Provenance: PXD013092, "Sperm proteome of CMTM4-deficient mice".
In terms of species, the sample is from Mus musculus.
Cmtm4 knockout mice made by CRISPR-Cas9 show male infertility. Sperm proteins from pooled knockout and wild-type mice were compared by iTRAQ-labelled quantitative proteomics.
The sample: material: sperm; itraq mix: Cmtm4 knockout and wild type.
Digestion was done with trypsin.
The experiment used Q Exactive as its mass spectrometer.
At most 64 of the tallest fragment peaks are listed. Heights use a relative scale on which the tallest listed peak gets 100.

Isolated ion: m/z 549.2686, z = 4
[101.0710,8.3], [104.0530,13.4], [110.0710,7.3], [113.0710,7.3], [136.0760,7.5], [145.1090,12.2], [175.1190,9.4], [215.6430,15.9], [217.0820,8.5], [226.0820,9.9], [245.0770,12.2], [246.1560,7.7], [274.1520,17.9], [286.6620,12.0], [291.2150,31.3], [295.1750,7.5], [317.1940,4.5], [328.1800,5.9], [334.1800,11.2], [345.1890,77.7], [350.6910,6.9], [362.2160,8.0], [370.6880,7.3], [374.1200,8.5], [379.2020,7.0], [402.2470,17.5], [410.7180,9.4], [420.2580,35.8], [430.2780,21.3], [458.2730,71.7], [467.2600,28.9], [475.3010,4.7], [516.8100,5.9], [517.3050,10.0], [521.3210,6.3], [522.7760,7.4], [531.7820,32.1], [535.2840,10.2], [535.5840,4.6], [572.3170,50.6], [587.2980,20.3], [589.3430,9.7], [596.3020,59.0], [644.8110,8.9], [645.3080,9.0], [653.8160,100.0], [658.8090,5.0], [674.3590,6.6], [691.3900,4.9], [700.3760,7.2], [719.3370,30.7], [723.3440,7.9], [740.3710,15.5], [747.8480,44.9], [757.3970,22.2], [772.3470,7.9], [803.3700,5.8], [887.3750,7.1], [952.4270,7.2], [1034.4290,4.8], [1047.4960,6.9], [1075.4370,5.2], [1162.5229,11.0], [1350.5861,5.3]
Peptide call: (+144.10)-EAINQGMDEELERDEK(+144.10)
Certainty: near certain
Mods: an iTRAQ 4-plex tag on the N-terminus and an iTRAQ 4-plex tag on K16; Calculated monoisotopic mass: 2193.0463 Da; Precursor error: -0.5 ppm; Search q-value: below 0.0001; Residues the ladder does not order: none
Assignments:
101.0710 → imm Q
104.0530 → imm M
145.1090 → cleaved tag
217.0820 → DE-28 internal
245.0770 → DE internal
246.1560 → a1
274.1520 → b1
291.2150 → y1
317.1940 → a2
345.1890 → b2
374.1200 → DEE internal
402.2470 → y2-18
410.7180 → y5(2+)
420.2580 → y2
430.2780 → a3
458.2730 → b3
467.2600 → y6(2+)
522.7760 → y7-18(2+)
531.7820 → y7(2+)
535.2840 → y3
572.3170 → b4
587.2980 → y8-18(2+)
596.3020 → y8(2+)
644.8110 → y9-18(2+)
645.3080 → y9-17(2+)
653.8160 → y9(2+)
674.3590 → y4-17
691.3900 → y4
700.3760 → b5
719.3370 → y10(2+)
740.3710 → b6-17
747.8480 → y11(2+)
757.3970 → b6
803.3700 → y12-17(2+)
952.4270 → b15(2+)